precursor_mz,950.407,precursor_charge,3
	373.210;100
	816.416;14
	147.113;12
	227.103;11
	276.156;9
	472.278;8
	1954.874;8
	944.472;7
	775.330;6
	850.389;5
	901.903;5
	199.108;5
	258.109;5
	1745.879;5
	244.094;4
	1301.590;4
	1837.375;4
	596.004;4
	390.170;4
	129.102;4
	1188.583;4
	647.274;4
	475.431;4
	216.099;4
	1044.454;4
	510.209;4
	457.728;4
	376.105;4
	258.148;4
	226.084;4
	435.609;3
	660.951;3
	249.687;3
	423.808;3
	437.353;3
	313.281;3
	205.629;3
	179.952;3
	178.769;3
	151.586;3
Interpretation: LEM(ox)EQQNEASEENNDQQSQEVPEK
Confidence in the match: fairly high
Runners-up: none close
Elemental formula: C112H177N33O52S | Calculated monoisotopic mass: 2848.1941 Da | Explained intensity: 71% | Bonds covered: 10 of 23 | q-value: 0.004 | Source protein: Histone-lysine N-methyltransferase SETD5 (SETD5, Q9C0A6) | Location: 449-472 | Organism: Homo sapiens | Peptide ends: one end was not made by the enzyme | Residues whose order the peaks leave open: L1-M3, E4-Q5, N7-N13, N14-Q16, S18-E20
What each peak is:
* 129.102 = y1-H2O
* 147.113 = y1
* 199.108 = internal-PE-CO
* 216.099 = internal-QS
* 226.084 = internal-NE-H2O
* 227.103 = internal-PE
* 244.094 = internal-NE
* 258.109 = internal-EQ
* 258.148 = y2-H2O
* 276.156 = y2
* 373.210 = y3
* 390.170 = b3
* 472.278 = y4
* 647.274 = b5
* 775.330 = b6
* 816.416 = y7
* 944.472 = y8
* 1301.590 = y11

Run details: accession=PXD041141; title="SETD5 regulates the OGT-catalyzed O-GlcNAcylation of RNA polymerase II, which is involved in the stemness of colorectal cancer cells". The sample derives from Homo sapiens. Sample conditions: strain: HEK293T; material: cells, anti-FLAG immunoprecipitate (SETD5 gel band); genotype: Flag-SETD5 and OGT overexpression; treatment: Thiamet-G (OGA inhibitor); extract: anti-FLAG immunoprecipitation, in-gel tryptic digest. Protein digestion was performed with trypsin. Fragmentation by HCD; spectra measured on Orbitrap Fusion Lumos.